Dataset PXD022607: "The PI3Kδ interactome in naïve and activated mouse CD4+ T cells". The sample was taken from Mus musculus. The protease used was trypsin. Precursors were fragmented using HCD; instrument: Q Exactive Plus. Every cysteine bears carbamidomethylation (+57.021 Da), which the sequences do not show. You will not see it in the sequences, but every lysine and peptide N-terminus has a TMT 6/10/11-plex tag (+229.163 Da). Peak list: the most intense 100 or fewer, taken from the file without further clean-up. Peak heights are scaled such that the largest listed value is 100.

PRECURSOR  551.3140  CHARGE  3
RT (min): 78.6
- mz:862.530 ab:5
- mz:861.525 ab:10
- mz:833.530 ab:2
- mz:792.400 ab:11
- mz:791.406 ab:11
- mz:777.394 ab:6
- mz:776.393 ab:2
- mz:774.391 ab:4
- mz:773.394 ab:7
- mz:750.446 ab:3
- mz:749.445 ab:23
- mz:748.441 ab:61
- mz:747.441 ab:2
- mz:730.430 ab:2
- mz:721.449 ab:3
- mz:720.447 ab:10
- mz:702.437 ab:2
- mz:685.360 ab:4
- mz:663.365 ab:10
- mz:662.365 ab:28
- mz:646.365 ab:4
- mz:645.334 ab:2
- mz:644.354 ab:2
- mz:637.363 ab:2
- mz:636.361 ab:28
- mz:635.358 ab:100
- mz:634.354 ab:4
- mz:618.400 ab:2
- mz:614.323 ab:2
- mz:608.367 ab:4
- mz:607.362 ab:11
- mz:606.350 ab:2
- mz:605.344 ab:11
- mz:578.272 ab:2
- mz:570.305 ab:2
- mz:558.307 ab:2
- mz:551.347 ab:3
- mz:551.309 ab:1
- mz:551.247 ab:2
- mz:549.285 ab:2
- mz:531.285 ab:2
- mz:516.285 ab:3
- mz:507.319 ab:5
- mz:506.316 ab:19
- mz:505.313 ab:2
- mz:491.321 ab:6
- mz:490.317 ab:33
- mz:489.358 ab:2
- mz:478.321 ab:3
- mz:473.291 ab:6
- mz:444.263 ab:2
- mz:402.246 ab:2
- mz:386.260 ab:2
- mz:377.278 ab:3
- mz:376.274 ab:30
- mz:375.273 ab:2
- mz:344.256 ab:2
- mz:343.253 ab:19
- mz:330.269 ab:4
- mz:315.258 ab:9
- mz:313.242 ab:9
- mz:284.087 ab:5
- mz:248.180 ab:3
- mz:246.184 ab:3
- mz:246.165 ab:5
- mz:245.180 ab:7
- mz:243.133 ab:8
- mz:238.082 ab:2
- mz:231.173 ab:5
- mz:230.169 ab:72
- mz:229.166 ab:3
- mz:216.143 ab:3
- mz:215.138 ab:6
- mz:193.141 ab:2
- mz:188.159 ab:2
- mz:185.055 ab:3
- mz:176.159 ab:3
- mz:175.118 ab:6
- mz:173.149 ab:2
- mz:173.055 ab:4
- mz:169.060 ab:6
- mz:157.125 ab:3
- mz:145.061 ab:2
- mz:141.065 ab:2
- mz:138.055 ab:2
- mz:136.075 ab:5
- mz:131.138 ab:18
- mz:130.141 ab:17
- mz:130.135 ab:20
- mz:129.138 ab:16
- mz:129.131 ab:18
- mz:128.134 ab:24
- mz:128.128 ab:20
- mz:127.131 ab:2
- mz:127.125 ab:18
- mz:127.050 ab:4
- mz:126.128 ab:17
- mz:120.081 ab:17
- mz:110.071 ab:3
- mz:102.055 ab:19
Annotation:
376.274 y1
490.317 y2
605.344 y3
662.365 y4
791.406 y5
343.253 b1
506.316 b2
635.358 b3
748.441 b4
861.525 b5
473.291 y2-NH3
644.354 y4-H2O
645.334 y4-NH3
773.394 y5-H2O
730.430 b4-H2O
315.258 a1
478.321 a2
607.362 a3
720.447 a4
833.530 a5
551.309 precursor+++
145.061 int(GD-CO)
173.055 int(GD)
215.138 int(EL-CO)
243.133 int(EL)
102.055 immonium E
136.075 immonium Y
230.169 whole tag
126.128 reporter
127.125 reporter
127.131 reporter
128.128 reporter
128.134 reporter
129.131 reporter
129.138 reporter
130.135 reporter
130.141 reporter
131.138 reporter
231.173 whole tag iso1
344.256 b1 iso1
377.278 y1 iso1
491.321 y2 iso1
507.319 b2 iso1
606.350 y3 iso1
608.367 a3 iso1
636.361 b3 iso1
637.363 b3 iso2
663.365 y4 iso1
721.449 a4 iso1
749.445 b4 iso1
750.446 b4 iso2
774.391 y5-H2O iso1
862.530 b5 iso1
Interpretation: LYELLEGDNK
Confidence: almost certain
Other possibilities: none
Formula: C69[13C]8H124N14[15N]2O23
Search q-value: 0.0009
From protein: HAUS augmin-like complex subunit 3 (Haus3, Q8QZX2)
Protein positions: 451-460